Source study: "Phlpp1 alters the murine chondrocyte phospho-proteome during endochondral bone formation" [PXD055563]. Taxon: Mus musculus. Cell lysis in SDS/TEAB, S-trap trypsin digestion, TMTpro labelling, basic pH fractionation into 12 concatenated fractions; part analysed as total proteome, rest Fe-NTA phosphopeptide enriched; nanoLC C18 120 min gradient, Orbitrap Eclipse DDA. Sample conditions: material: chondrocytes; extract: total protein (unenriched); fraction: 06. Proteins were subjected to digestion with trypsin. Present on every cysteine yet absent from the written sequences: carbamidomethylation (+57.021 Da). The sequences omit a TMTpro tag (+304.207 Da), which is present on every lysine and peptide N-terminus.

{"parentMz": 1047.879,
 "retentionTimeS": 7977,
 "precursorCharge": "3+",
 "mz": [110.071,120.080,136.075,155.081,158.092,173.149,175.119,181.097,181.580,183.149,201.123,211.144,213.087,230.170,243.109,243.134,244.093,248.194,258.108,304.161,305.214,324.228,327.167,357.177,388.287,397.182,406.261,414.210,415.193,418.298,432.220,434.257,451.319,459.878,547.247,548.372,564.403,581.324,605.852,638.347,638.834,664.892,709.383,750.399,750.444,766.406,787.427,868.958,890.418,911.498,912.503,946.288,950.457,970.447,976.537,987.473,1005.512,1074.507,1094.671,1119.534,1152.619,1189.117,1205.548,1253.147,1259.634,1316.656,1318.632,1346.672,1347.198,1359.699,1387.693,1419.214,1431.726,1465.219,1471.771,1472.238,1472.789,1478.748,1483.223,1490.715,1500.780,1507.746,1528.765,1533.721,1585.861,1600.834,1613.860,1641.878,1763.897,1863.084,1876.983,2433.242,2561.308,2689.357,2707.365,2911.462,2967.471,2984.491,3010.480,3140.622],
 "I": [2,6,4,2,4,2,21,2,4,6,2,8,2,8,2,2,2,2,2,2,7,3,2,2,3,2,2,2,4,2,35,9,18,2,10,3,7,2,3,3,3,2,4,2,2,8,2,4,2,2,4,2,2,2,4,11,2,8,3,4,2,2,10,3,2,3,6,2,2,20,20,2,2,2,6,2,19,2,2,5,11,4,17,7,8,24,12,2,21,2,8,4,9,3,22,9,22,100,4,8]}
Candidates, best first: none found
Observed mass: 3140.615 Da